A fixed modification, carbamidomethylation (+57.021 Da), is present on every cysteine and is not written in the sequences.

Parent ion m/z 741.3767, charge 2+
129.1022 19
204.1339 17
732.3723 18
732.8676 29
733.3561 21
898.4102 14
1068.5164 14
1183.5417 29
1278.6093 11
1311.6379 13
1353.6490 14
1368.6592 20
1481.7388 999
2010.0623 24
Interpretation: LGKDAVEDLESVGK plus a sodium ion in place of a proton (+21.982 Da), site not determined (confidence 40%)
Measured neutral mass: 1480.739 Da
Matched peaks: prec (1481.7388), y11 (1183.5417), prec-NH3 2+ (732.8676), y13 (1368.6592), y1-H2O (129.1022), prec-H2O 2+ (732.3723), y2 (204.1339), y10 (1068.5164), y8 (898.4102), y12 (1311.6379), b12 (1278.6093)

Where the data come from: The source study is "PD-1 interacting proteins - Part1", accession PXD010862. Material from Mus musculus was analysed. Sample conditions: material: CD4+ effector T cells; extract: Strep-Tactin affinity purification of PD-1 complexes. The digest was prepared with trypsin. Which instrument? Orbitrap Fusion Lumos. Fragment m/z values are singly charged equivalents where a charge could be assigned, and as recorded otherwise.